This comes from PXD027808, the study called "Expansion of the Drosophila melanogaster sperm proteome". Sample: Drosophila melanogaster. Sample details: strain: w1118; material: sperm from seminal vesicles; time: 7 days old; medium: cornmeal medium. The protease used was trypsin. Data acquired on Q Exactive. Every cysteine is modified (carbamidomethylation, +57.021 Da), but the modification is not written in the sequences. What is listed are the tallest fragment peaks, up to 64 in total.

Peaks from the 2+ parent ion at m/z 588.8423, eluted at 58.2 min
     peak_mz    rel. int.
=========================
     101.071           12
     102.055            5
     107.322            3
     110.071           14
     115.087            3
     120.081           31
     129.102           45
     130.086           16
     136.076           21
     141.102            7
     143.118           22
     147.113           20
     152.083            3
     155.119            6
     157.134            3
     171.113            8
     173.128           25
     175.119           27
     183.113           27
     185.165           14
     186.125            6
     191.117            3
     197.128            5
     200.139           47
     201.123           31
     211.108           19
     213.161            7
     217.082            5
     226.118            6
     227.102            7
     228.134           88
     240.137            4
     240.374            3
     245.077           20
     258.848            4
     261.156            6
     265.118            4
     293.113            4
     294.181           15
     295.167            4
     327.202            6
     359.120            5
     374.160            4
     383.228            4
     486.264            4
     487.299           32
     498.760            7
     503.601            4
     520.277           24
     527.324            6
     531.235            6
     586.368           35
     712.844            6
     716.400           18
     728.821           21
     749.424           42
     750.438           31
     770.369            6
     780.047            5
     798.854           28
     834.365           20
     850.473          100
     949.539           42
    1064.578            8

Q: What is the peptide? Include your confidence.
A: {"LNVTYVAQIR": "near certain, 99%"}

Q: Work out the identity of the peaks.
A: 175.119 is y1+, 487.299 is y4+, 586.368 is y5+, 749.424 is y6+, 850.473 is y7+, 949.539 is y8+, 228.134 is b2+, 327.202 is b3+, 211.108 is b2-NH3+, 200.139 is a2+, 143.118 is internal-VA-CO, 171.113 is internal-VA, 173.128 is internal-VT-CO, 183.113 is internal-VT-H2O, 201.123 is internal-VT, 265.118 is internal-TY, 101.071 is imm(Q), 136.076 is imm(Y)

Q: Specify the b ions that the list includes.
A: b2 and b3.